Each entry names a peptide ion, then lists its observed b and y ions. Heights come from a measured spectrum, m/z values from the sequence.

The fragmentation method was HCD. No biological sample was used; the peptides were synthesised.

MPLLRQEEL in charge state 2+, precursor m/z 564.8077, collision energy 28
132.102 10 y1
229.101 8 b2
261.145 2 y2
342.185 18 b3
434.739 6 b7++
450.761 2 y7++
455.269 3 b4
499.287 100 y8++
611.370 3 b5
674.347 15 y5
739.428 2 b6
787.431 35 y6
868.471 13 b7
900.515 46 y7
997.568 87 y8

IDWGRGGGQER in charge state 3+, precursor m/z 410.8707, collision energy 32
175.119 13 y1
229.118 4 b2
371.685 1 b7++
380.196 1 y7++
408.707 13 y8++
489.242 1 y4
501.747 100 y9++
528.747 2 b10++
546.263 2 y5
559.260 68 y10++
603.284 12 y6
742.363 2 b7
799.385 12 b8

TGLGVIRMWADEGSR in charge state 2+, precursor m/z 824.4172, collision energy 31
159.076 2 b2
175.119 17 y1
262.151 1 y2
272.160 3 b3
319.172 27 y3
329.182 6 b4
428.250 7 b5
448.215 100 y4
541.334 2 b6
554.254 1 y9++
563.242 4 y5
634.279 5 y6
660.330 1 y11++
688.841 3 y12++
697.436 7 b7
745.383 1 y13++
773.893 3 y14++
820.358 10 y7
828.476 3 b8
951.399 13 y8
1014.555 4 b9
1085.592 5 b10
1200.619 78 b11
1329.662 17 b12
1386.683 3 b13
1473.715 5 b14

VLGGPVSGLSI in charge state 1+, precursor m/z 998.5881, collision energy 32
213.160 11 b2
219.134 27 y2
270.181 10 b3
327.203 24 b4
424.255 100 b5
476.271 24 y5
523.324 55 b6
610.356 32 b7
667.377 70 b8
672.393 77 y7
729.414 24 y8
780.461 53 b9
786.436 27 y9
867.493 21 b10
899.520 7 y10

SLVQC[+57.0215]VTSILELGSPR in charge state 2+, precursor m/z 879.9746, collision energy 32
175.119 3 y1
201.123 48 b2
272.172 16 y2
300.192 18 b3
359.204 11 y3
416.225 31 y4
428.250 7 b4
529.309 28 y5
588.281 10 b5
658.352 27 y6
687.349 5 b6
730.382 1 y13++
771.436 46 y7
788.397 3 b7
884.520 20 y8
971.552 43 y9
988.513 1 b9
1072.600 100 y10
1171.668 46 y11
1230.640 1 b11
1331.699 67 y12
1459.757 29 y13
1558.826 4 y14

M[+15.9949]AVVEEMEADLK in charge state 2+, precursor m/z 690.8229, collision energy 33
147.113 19 y1
219.080 67 b2
260.197 22 y2
318.148 100 b3
375.224 10 y3
417.217 5 b4
446.261 15 y4
546.259 2 b5
575.304 11 y5
675.302 2 b6
706.344 13 y6
835.387 17 y7
964.429 43 y8
1063.498 68 y9
1162.566 20 y10
1233.603 6 y11